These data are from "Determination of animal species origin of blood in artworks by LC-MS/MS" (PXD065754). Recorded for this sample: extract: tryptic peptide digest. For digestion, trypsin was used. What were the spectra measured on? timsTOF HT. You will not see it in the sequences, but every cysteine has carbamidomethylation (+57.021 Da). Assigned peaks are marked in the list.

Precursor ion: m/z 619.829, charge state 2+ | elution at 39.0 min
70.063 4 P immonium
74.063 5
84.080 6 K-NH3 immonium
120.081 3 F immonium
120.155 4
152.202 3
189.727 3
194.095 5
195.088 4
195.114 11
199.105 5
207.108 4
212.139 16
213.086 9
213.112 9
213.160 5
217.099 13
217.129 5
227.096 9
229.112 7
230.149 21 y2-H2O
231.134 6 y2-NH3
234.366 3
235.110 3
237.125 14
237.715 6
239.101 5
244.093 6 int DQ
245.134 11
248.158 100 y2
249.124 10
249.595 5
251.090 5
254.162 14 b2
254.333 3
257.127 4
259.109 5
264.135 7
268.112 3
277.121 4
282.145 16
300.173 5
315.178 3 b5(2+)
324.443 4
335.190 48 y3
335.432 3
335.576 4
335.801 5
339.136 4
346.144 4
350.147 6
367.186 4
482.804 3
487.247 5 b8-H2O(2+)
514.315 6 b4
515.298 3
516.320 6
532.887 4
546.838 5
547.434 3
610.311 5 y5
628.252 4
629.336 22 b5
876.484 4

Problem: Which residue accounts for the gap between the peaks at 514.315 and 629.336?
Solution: Spacing 115.021 -> aspartate (D), residue mass 115.027.

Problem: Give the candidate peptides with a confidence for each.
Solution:
  RPFLDQFSTK, 90%

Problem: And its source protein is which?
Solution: Apolipoprotein A-I (A0A8B9EF00, Anser cygnoides), residues 127 to 136 (not unique: other genes encoding it, 3).